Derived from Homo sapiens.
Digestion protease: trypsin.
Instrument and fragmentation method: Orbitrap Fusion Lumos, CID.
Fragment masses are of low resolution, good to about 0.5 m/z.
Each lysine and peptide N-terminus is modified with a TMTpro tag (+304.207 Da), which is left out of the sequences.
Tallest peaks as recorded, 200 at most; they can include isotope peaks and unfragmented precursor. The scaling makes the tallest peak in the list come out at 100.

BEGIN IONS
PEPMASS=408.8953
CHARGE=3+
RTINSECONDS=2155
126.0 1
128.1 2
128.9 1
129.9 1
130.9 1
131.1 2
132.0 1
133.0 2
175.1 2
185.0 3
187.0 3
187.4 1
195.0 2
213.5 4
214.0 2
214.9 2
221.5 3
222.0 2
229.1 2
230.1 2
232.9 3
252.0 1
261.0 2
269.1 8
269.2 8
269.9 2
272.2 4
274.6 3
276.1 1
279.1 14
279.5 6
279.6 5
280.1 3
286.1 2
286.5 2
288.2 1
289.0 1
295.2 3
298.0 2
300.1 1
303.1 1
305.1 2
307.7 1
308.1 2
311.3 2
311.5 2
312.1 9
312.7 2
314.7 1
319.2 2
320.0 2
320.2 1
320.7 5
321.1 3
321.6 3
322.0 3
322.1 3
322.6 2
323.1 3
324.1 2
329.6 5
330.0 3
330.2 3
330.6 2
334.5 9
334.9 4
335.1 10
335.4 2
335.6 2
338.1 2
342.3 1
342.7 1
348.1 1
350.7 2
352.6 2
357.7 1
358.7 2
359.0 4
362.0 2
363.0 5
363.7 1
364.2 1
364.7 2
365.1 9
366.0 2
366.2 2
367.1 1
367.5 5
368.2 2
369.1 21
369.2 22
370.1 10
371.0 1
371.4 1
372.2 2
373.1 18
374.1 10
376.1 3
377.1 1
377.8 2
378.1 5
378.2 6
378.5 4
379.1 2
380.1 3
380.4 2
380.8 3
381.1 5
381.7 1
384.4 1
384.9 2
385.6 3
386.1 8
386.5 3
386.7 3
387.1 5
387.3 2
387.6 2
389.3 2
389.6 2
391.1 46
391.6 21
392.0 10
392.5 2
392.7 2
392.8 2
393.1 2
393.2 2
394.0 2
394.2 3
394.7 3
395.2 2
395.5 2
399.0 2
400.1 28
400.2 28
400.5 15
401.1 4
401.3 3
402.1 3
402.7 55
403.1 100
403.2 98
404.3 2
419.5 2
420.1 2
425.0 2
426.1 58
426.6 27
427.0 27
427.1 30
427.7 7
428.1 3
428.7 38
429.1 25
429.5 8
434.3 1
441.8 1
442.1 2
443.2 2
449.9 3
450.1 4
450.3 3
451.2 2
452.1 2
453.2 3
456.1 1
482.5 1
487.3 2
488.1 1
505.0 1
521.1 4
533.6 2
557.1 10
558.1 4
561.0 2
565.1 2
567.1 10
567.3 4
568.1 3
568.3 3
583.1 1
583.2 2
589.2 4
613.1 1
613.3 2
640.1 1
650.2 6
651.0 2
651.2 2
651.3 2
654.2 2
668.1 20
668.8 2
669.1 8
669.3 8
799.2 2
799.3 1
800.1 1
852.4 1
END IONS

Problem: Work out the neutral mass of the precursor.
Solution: Taking the proton mass 1.00728 off the m/z and then multiplying by 3 gives 1223.664 Da.

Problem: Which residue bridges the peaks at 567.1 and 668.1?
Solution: The match is threonine (T): gap 101.0, residue mass 101.0.

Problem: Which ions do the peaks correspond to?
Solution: 279.1 [y5(2+)] | 369.2 [y3] | 391.1 [b4-H2O(2+)] | 400.1 [b4(2+)] | 403.1 [parent-H2O(3+)] | 426.1 [y4] | 428.7 [b5(2+)] | 557.1 [y5] | 558.1 [y5 M+1] | 567.1 [b2] | 668.1 [b3]

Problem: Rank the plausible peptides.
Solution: VYTMGPPR (prob. 90%)

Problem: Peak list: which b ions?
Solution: b2, b3, b4 and b5.

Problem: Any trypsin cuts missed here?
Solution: Zero missed sites.

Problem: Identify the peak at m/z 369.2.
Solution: The ion y3 gives the peak at m/z 369.2; it corresponds to the last 3 residues (PPR), charge 1+.

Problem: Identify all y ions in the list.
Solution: y3, y4 and y5.